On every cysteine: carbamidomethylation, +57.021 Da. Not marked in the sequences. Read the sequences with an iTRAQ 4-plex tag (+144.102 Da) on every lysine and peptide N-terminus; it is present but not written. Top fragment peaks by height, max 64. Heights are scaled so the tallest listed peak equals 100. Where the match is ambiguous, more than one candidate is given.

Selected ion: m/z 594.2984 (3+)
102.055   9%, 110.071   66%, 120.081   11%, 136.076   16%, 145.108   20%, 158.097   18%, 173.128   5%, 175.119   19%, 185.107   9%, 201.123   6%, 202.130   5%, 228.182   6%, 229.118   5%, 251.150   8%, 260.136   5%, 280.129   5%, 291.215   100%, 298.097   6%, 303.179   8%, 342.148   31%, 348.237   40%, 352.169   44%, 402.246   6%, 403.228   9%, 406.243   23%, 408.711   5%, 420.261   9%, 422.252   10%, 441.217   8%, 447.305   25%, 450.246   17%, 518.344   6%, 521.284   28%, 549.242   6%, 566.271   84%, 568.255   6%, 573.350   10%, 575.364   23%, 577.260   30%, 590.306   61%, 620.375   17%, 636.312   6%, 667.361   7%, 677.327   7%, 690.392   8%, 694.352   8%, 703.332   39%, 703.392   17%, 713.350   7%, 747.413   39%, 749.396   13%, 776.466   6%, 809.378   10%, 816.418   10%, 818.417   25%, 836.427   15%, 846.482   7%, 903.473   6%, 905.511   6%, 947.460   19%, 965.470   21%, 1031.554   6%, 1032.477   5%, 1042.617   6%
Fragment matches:
mz,ion
102.055,imm E
110.071,imm H
120.081,imm F
145.108,cleaved tag
173.128,int LS-CO
201.123,int LS
202.130,b1
229.118,int S[+27.9949]L
251.150,int LH
291.215,y1
298.097,int HC
303.179,b2
352.169,y4 2+
406.243,y2
408.711,y5 2+
422.252,a3
450.246,b3
521.284,b4
549.242,y3-NH3
566.271,y3
636.312,b5
703.332,y4
749.396,b6
816.418,y5
818.417,b7-H2O
836.427,b7
947.460,b8-H2O
965.470,b8
Sequence: GTFAS[+27.9949]LSELHCDK
Certainty: 0.75
Could also be: GTFASLS[+27.9949]ELHCDK - 0.10
Observed mass: 1779.873 Da

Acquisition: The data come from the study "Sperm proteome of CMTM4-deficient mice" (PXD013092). The sample under study is from Mus musculus. Pooled sperm proteins reduced with DTT, alkylated with iodoacetamide, trypsin digested overnight, iTRAQ labelled; analysed on a Q Exactive. The sample: material: sperm; itraq mix: Cmtm4 knockout and wild type. The protease used was trypsin. Note that the instrument was Q Exactive.